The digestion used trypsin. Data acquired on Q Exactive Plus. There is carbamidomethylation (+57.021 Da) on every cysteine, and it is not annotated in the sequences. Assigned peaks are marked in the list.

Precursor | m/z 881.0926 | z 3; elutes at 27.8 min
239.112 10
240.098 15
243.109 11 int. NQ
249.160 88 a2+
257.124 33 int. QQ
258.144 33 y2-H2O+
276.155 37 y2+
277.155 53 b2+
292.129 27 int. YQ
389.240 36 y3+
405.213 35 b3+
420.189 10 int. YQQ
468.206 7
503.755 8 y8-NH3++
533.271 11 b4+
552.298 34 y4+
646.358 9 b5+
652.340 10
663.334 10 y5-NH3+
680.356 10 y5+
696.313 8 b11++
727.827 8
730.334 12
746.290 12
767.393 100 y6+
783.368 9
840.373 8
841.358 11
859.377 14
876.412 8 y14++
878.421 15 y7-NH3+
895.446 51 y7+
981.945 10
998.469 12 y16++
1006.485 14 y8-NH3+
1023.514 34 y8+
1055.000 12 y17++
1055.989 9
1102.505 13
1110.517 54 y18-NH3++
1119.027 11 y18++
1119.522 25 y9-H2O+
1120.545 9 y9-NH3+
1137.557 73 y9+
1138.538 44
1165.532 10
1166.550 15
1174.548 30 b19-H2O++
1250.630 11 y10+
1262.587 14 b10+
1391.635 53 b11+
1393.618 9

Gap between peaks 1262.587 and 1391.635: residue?
That is a gap of 129.048, so it matches glutamate (E) (residue mass 129.043).

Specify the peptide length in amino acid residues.
21 residues in total.

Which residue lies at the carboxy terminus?
Lysine (K)

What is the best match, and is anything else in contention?
LYQQLDEKDEEINQQSQYIEK 99%

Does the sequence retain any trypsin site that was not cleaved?
The enzyme failed to cut after K8, giving a count of 1.